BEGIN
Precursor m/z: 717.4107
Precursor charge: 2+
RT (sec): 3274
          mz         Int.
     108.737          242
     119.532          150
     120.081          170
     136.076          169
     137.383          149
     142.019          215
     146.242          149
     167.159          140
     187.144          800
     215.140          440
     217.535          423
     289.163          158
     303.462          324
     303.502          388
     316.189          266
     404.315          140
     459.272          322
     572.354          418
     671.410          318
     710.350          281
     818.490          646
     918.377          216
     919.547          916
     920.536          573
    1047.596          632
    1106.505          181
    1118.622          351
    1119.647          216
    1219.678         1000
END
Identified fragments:
y3+: 289.163
y5+: 459.272
y6+: 572.354
y7+: 671.410
y8+: 818.490
y9+: 919.547
y10+: 1047.596
y11+: 1118.622
y12+: 1219.678
b2+: 215.140
b3+: 316.189
a2+: 187.144
F immonium: 120.081
Assignment: TITAQTFVIAVGGR
Probability correct: 99%
Mods: none; Monoisotopic mass: 1432.8038 Da; Mass error: +2.1 ppm; Share of listed intensity explained: 62%; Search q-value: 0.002; Species: Drosophila melanogaster; Neutral mass: 1432.807 Da; Order not fixed by the main ion series: T1-I2, A10-V11, G12-R14

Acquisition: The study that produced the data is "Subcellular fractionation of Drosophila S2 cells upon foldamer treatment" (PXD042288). Sample: Drosophila melanogaster. Sample conditions: material: cultured cells; medium: Schneider's Drosophila medium; time: 48 h. Protein digestion was performed with trypsin. Spectra were acquired by HCD fragmentation; the instrument was Q Exactive HF.